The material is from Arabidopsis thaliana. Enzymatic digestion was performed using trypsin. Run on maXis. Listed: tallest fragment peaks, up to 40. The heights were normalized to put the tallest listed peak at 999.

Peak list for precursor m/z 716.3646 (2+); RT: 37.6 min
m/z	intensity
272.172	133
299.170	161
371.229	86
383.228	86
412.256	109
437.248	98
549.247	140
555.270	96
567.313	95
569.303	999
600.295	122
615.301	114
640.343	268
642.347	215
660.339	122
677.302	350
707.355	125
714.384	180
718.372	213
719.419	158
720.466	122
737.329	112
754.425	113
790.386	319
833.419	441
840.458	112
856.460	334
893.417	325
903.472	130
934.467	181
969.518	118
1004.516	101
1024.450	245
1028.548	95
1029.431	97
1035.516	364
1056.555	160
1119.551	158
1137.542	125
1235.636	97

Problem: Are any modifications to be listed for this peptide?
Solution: No, none.

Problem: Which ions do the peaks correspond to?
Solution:
ion	m/z
y4	549.247
y5 +Q	677.302
y6 +I	790.386
y7 +L	903.472
y8 +T	1004.516
y9 +D	1119.551
b6	642.347
y10-H2O²⁺	615.301
parent-H2O²⁺	707.355

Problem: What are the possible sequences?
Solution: {"IAQDTLIQMNER": "very strong"}

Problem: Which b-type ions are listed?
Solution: b6.